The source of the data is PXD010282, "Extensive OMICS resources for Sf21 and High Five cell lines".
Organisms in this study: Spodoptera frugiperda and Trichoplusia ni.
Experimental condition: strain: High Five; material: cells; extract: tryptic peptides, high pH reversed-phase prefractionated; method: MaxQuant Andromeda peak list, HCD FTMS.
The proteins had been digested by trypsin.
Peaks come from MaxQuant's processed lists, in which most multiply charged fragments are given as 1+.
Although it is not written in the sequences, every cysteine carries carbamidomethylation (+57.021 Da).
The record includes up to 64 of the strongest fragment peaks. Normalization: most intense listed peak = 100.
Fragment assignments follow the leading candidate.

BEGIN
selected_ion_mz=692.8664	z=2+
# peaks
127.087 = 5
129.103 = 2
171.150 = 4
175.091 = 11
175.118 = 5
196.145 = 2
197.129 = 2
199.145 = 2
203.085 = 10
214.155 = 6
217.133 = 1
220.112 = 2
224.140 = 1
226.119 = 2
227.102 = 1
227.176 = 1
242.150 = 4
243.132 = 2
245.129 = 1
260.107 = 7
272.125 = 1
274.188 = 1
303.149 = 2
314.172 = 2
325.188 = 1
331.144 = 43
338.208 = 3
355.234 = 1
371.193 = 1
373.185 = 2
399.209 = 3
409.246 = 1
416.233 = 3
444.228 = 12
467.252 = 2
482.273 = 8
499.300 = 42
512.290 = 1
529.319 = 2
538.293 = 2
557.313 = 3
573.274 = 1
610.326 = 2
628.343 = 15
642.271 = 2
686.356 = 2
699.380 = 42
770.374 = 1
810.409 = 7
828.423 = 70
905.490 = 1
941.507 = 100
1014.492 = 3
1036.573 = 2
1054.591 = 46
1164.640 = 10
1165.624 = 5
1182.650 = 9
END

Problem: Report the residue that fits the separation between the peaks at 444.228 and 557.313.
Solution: Measured gap 113.085 versus residue mass 113.084: a match to leucine or isoleucine (L/I).

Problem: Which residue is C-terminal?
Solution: R, that is, arginine.

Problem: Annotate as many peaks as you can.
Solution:
- a2, 175.091
- y1, 175.118
- b2, 203.085
- int. QI-CO, 214.155
- int. PQ, 226.119
- int. EP, 227.102
- int. IL, 227.176
- int. QI, 242.150
- int. LE, 243.132
- int. MQ, 260.107
- y2, 274.188
- a3, 303.149
- int. LEA, 314.172
- int. PQV, 325.188
- b3, 331.144
- int. QIL, 355.234
- a4, 416.233
- b4, 444.228
- y4-NH3, 482.273
- y4, 499.300
- a5, 529.319
- b5, 557.313
- y5-H2O, 610.326
- y5, 628.343
- b6, 686.356
- y6, 699.380
- y7-H2O, 810.409
- y7, 828.423
- y8, 941.507
- y9-H2O, 1036.573
- y9, 1054.591
- y10-H2O, 1164.640
- y10-NH3, 1165.624
- y10, 1182.650

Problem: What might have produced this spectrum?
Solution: AMQILEAEPQVR
Confidence in the match: very strong
Runners-up: none found

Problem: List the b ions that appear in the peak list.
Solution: b2, b3, b4, b5 and b6.

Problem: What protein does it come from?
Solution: Fatty acid synthase (LOC113498344, A0A7E5W0P0, Trichoplusia ni), residues 1182 to 1193.